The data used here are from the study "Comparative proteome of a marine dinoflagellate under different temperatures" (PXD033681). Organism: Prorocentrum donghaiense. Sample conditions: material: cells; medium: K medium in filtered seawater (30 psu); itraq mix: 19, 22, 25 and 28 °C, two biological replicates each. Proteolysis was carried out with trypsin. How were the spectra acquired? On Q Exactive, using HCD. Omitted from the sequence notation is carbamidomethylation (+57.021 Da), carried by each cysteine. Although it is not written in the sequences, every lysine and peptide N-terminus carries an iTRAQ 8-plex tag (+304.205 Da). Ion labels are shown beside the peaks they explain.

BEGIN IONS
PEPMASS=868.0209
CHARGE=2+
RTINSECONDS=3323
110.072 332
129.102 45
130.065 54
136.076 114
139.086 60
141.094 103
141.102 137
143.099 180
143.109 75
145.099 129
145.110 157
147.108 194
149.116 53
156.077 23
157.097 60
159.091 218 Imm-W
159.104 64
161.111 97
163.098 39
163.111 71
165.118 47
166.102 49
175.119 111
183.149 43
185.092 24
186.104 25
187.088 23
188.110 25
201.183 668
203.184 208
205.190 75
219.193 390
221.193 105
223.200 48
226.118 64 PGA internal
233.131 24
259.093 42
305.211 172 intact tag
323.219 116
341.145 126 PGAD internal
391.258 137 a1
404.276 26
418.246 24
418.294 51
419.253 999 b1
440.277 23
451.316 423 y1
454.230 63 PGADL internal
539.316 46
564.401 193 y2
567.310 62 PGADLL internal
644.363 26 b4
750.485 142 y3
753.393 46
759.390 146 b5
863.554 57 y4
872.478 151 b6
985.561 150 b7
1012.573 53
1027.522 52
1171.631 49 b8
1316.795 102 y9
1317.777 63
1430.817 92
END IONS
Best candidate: NPGADLLWLK - 99%
PTMs: only the fixed ones
Formula: C67[13C]14H131N19[15N]2O20
Mass error: -1.0 ppm
Cleavages seen: 7 of 9
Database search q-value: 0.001